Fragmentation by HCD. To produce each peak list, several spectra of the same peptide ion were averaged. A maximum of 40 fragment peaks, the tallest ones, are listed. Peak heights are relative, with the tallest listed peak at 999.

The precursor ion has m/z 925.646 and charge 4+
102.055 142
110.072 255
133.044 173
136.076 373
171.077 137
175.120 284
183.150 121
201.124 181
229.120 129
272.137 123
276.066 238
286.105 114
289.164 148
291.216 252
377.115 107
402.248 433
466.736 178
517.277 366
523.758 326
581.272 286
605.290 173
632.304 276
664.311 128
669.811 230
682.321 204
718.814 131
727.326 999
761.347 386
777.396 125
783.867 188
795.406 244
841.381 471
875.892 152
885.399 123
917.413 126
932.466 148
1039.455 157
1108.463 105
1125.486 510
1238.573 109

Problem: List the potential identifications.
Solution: (+144.10)-FSSDTLHNYEDIDSTESTC(+57.02)DLSNYEDDLNR - 99%

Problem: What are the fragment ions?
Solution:
102.055: imm E
110.072: imm H
133.044: imm C(cam)
136.076: imm Y
175.120: y1
201.124: int LS
229.120: int DI
272.137: y2-17
276.066: int C(+57.02)D
289.164: y2
377.115: int TC(+57.02)D
402.248: y3
466.736: b7^2
517.277: y4
523.758: b8^2
581.272: b4
605.290: b9^2
632.304: y5
664.311: b5-18
669.811: b10^2
682.321: b5
718.814: b11-17^2
727.326: b11^2
761.347: y6
777.396: b6-18
783.867: b12^2
795.406: b6
841.381: b13^2
875.892: b14-18^2
932.466: b7
1108.463: y9-17
1125.486: y9
1238.573: y10

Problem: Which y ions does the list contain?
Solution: y1, y2, y3, y4, y5, y6, y9 and y10.